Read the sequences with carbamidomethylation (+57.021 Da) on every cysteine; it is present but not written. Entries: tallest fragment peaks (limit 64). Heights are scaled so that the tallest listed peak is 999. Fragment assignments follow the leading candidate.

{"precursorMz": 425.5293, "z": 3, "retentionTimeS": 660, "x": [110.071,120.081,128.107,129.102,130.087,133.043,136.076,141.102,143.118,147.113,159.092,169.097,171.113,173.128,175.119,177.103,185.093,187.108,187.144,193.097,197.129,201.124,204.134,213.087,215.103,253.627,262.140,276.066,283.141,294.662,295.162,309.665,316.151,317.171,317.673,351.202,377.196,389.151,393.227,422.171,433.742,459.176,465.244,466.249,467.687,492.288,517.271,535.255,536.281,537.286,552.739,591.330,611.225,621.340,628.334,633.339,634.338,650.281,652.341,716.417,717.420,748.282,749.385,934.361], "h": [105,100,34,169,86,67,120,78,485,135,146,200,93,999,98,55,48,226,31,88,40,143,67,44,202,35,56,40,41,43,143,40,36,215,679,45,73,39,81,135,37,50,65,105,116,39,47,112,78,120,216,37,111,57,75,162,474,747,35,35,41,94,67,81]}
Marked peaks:
110.071  imm(H)
129.102  y1-18
130.087  y1-17
133.043  imm(C(cam))
143.118  a2
147.113  y1
159.092  imm(W)
171.113  b2
459.176  y7-17^2
467.687  y7^2
552.739  y9^2
611.225  y5
748.282  y6
934.361  y7
Top candidate: AVGIWHCGSCK
Match probability: 0.99
Could also be: n/a
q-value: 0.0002; Species: Scophthalmus maximus; Precursor neutral mass: 1273.566 Da; Stretches of unproven order: A1-V2, G3-I4, C7-C10
Likely also present: SIDICDK (2+), giving b2 201.124, y2 262.140, b3 316.151, y3 422.171, y4 535.255, y5 650.281

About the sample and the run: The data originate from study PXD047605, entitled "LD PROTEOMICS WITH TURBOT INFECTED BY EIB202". Sample organism: Scophthalmus maximus. Sample details: material: liver lipid droplets; time: 48 hours post-injection; treatment: PBS injection (control). Digestion was done with trypsin. Instrument: Q Exactive HF (fragmentation by HCD).